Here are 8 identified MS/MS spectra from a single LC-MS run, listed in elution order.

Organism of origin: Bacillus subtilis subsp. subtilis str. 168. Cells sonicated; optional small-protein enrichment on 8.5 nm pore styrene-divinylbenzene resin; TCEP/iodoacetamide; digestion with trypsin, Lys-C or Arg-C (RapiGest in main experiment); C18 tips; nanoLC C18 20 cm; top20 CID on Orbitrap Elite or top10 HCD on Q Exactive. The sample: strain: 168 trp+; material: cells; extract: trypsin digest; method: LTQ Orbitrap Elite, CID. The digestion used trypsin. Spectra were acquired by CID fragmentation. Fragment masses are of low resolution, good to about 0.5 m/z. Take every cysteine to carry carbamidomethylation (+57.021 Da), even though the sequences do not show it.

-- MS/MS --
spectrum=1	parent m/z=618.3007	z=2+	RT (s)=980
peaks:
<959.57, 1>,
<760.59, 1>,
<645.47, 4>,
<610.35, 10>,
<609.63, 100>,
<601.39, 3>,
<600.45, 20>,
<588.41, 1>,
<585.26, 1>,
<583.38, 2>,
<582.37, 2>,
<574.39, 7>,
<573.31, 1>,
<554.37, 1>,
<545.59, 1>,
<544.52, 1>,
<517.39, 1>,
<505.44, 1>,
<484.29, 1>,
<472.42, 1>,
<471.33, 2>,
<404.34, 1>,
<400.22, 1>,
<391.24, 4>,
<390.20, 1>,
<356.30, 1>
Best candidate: QSEMDKEQLK
Certainty: secure, 99%
Cleavages seen: 1 of 9 | Taxon: Bacillus subtilis | Observed mass: 1234.587 Da
Marked peaks:
- 574.39: b5-NH3
- 609.63: precursor-H2O(2+)
- 645.47: y5

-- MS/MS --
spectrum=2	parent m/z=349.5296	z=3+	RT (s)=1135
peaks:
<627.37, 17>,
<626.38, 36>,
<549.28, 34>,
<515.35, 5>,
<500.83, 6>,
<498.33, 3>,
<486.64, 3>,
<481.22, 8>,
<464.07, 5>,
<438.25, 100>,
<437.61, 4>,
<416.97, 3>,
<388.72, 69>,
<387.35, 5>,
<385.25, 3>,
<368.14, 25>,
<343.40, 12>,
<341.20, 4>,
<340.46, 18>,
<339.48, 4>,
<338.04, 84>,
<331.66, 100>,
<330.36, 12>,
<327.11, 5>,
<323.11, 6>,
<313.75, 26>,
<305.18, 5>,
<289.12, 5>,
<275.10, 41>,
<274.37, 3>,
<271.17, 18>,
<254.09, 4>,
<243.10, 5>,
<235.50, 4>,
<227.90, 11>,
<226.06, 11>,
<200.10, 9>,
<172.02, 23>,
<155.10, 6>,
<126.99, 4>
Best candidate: GNVNIPAHPK
Certainty: probable, 90%
Cleavages seen: 4 of 9 | Taxon: Bacillus subtilis | Observed mass: 1045.567 Da
Marked peaks:
- 155.10: b2-NH3
- 172.02: b2
- 226.06: y2-H2O
- 243.10: a3
- 271.17: b3
- 275.10: y5(2+)
- 331.66: y6(2+)
- 368.14: b4-NH3
- 385.25: b4
- 388.72: y7(2+)
- 438.25: y8(2+)
- 481.22: b5-NH3
- 498.33: b5
- 549.28: y5

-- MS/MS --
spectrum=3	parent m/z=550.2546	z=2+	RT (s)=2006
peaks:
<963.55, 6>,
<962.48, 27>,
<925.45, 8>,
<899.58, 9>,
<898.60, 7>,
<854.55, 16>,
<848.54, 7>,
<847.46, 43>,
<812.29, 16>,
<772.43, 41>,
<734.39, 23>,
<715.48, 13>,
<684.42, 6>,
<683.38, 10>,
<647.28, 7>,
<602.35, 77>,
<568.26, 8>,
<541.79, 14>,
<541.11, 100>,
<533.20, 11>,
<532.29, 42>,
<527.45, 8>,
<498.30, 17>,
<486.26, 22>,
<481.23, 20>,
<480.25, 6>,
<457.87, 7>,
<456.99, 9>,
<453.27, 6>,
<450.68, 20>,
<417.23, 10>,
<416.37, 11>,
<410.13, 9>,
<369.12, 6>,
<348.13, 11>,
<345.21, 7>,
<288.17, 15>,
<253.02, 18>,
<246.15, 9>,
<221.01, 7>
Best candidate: HDLSDDELR
Certainty: secure, 99%
Cleavages seen: 8 of 8 | Taxon: Bacillus subtilis | Observed mass: 1098.495 Da
Marked peaks:
- 253.02: b2
- 288.17: y2
- 348.13: b3-H2O
- 417.23: y3
- 453.27: b4
- 532.29: y4
- 533.20: y4 iso1
- 541.11: precursor-H2O(2+)
- 568.26: b5
- 647.28: y5
- 683.38: b6
- 734.39: y6
- 812.29: b7
- 847.46: y7
- 848.54: y7 iso1
- 925.45: b8
- 962.48: y8
- 963.55: y8 iso1

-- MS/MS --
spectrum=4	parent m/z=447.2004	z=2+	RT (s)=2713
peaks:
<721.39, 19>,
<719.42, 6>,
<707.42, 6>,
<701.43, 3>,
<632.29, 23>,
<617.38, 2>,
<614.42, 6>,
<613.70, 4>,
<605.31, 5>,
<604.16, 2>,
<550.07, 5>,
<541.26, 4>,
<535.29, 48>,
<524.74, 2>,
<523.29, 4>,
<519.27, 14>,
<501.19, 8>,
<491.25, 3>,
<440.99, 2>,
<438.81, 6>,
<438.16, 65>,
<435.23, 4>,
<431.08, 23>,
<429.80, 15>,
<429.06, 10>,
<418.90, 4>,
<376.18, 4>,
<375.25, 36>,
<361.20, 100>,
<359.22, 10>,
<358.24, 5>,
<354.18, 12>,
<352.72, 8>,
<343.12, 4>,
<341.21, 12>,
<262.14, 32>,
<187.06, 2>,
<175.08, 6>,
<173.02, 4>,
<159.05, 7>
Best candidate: GDWCISR
Certainty: secure, 99%
Cleavages seen: 6 of 6 | Taxon: Bacillus subtilis | Observed mass: 892.386 Da
Marked peaks:
- 159.05: W immonium
- 173.02: b2
- 175.08: y1
- 262.14: y2
- 341.21: b3-H2O
- 358.24: y3-NH3
- 359.22: b3
- 361.20: y5(2+)
- 375.25: y3
- 376.18: y3 iso1
- 418.90: y6(2+)
- 438.16: precursor-H2O(2+)
- 491.25: a4
- 501.19: b4-H2O
- 519.27: b4
- 535.29: y4
- 614.42: b5-H2O
- 632.29: b5
- 701.43: b6-H2O
- 719.42: b6
- 721.39: y5

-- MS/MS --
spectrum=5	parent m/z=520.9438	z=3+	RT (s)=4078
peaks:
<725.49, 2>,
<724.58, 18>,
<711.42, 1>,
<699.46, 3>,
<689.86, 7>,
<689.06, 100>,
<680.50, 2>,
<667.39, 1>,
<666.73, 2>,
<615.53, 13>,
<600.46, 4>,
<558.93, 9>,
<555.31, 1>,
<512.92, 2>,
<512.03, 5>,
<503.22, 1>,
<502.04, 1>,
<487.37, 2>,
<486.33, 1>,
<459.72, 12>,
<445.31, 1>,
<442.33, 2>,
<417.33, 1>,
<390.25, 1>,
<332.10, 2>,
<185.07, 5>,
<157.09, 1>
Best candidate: LAFINQYGEIQHK
Certainty: secure, 99%
Cleavages seen: 4 of 12 | Taxon: Bacillus subtilis | Observed mass: 1559.810 Da
Marked peaks:
- 185.07: b2
- 332.10: b3
- 459.72: y11(3+)
- 558.93: y9(2+)
- 615.53: y10(2+)
- 689.06: y11(2+)
- 724.58: y12(2+)

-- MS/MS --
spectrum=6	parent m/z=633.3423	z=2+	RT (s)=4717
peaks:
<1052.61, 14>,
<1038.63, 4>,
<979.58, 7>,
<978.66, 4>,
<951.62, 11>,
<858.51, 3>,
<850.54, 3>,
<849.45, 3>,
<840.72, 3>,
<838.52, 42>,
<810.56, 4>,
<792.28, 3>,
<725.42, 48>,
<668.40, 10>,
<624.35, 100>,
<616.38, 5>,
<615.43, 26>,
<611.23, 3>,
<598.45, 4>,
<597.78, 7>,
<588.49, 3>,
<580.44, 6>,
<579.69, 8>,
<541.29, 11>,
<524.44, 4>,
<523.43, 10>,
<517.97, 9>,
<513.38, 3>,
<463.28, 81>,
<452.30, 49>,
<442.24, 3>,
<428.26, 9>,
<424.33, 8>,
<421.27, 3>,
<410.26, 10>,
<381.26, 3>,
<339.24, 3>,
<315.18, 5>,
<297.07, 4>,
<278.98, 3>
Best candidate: VNTILGGTDFTK
Certainty: secure, 99%
Cleavages seen: 6 of 11 | Taxon: Bacillus subtilis | Observed mass: 1264.670 Da
Marked peaks:
- 315.18: b3
- 410.26: b4-H2O
- 428.26: b4
- 513.38: a5
- 517.97: y10-H2O(2+)
- 523.43: b5-H2O
- 541.29: b5
- 598.45: b6
- 611.23: y5
- 624.35: precursor-H2O(2+)
- 668.40: y6
- 725.42: y7
- 838.52: y8
- 951.62: y9
- 1052.61: y10

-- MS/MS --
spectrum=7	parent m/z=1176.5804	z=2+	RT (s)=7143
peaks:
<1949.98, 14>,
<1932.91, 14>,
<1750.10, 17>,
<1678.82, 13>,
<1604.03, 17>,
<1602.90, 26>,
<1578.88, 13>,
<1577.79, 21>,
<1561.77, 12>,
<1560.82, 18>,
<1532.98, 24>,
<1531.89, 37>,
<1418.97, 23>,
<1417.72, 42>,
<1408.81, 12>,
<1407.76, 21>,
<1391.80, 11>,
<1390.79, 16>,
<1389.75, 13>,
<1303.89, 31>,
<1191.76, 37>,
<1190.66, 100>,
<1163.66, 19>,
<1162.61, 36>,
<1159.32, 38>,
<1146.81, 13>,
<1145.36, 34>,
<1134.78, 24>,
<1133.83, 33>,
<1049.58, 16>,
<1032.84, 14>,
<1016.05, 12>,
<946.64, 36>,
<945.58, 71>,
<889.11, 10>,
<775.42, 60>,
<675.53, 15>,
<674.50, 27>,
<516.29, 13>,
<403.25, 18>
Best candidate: STVEADFANNLGGMGITGTLAANK
Certainty: secure, 99%
Cleavages seen: 12 of 23 | Taxon: Bacillus subtilis | Observed mass: 2351.146 Da
Marked peaks:
- 403.25: y4
- 516.29: y5
- 674.50: y7
- 675.53: y7 iso1
- 775.42: y8
- 945.58: y10
- 946.64: y10 iso1
- 1049.58: b10
- 1133.83: y12
- 1134.78: y12 iso1
- 1162.61: b11
- 1163.66: b11 iso1
- 1190.66: y13
- 1191.76: y13 iso1
- 1303.89: y14
- 1389.75: b14-H2O
- 1390.79: b14-NH3
- 1391.80: b14-NH3 iso1
- 1407.76: b14
- 1408.81: b14 iso1
- 1417.72: y15
- 1531.89: y16
- 1532.98: y16 iso1
- 1560.82: b16-NH3
- 1561.77: b16-NH3 iso1
- 1577.79: b16
- 1578.88: b16 iso1
- 1602.90: y17
- 1604.03: y17 iso1
- 1678.82: b17
- 1750.10: y18
- 1932.91: b20-NH3
- 1949.98: b20

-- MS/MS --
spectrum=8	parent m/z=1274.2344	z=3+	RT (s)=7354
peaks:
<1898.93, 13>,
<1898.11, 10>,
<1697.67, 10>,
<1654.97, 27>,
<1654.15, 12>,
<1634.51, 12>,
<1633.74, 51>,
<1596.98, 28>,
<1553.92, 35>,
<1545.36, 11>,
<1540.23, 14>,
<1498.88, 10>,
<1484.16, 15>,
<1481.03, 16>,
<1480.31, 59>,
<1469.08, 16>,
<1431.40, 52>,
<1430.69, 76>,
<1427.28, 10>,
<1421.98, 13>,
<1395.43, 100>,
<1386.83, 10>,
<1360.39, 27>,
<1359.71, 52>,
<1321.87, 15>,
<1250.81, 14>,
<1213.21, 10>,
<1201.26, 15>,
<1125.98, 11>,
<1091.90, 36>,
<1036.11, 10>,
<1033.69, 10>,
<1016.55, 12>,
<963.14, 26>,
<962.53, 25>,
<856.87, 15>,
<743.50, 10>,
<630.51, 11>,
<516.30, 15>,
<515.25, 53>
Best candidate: AIENQCFVAACNCTGSNPDNEFAGHSLIIDPWGR
Certainty: probable, 90%
Cleavages seen: 10 of 33 | Taxon: Bacillus subtilis | Observed mass: 3819.681 Da
Marked peaks:
- 515.25: y4
- 516.30: y4 iso1
- 630.51: y5
- 743.50: y6
- 856.87: y15(2+) or y7
- 962.53: b8 or y17(2+)
- 1016.55: b9-NH3
- 1033.69: b9
- 1036.11: y28(3+)
- 1091.90: y20(2+)
- 1213.21: y32(3+) or y22-H2O(2+)
- 1250.81: y11 or b22(2+)
- 1321.87: y12
- 1469.08: y13
- 1654.15: b30(2+)
- 1697.67: y30(2+)
- 1898.11: b17
- 1898.93: b17 iso1